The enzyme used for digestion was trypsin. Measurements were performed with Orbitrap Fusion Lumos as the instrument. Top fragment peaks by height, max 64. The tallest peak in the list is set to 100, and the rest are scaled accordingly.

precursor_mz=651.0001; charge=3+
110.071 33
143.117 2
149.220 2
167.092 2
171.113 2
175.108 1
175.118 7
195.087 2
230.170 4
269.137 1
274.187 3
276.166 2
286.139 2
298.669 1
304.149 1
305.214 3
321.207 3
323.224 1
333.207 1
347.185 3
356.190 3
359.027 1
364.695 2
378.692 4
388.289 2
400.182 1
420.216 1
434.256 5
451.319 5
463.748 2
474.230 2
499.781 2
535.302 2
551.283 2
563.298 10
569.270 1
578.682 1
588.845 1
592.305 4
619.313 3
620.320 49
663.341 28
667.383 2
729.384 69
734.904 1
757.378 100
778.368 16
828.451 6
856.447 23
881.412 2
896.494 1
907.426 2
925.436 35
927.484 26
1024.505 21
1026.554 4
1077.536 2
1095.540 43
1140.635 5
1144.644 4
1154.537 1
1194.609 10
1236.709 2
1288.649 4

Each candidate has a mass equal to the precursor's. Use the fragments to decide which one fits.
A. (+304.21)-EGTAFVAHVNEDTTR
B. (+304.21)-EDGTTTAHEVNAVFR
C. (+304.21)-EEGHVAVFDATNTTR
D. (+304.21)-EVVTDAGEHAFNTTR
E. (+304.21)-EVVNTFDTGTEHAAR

C, i.e. (+304.21)-EEGHVAVFDATNTTR. The b and y ion matches total 4 for A, 2 for B, 17 for C, 3 for D and 2 for E.

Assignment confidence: confident
Explained peaks: 110.071 = imm(H), 143.117 = internal VA-CO, 167.092 = internal GH-CO, 171.113 = internal VA, 175.118 = y(1), 195.087 = internal GH, 276.166 = y(2), 305.214 = whole tag, 434.256 = b(1), 474.230 = y(4)-NH3, 535.302 = a(2), 563.298 = b(2), 592.305 = y(5), 620.320 = b(3), 663.341 = y(6), 729.384 = a(4), 757.378 = b(4), 778.368 = y(7), 828.451 = a(5), 856.447 = b(5), 907.426 = y(8)-H2O, 925.436 = y(8), 927.484 = b(6), 1024.505 = y(9), 1026.554 = b(7), 1077.536 = y(10)-H2O, 1095.540 = y(10), 1194.609 = y(11), 1288.649 = b(9)